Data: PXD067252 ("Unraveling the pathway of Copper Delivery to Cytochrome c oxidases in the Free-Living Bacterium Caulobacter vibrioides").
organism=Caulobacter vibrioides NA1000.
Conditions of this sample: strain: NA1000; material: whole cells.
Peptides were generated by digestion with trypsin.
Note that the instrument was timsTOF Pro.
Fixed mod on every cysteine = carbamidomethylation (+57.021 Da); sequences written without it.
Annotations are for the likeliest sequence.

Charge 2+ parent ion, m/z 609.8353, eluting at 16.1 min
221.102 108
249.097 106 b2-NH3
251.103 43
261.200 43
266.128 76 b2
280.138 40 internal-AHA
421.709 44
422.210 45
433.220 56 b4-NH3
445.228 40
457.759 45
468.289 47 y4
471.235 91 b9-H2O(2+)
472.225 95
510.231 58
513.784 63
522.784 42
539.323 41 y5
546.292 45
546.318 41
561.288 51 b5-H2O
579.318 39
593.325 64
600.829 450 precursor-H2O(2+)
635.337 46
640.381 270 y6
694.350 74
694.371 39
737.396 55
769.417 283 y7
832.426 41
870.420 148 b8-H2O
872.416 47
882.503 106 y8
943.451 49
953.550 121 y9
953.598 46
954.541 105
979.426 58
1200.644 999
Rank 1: QHALETAHALK [0.99]
PTMs: none
Molecular formula: C53H87N17O16
Precursor mass error: +3.6 ppm
Explained intensity: 44%
Bonds covered: 6 of 10
Species: Caulobacter vibrioides
Measured neutral mass: 1217.656 Da
Order taken from the database: Q1-H2, H8-K11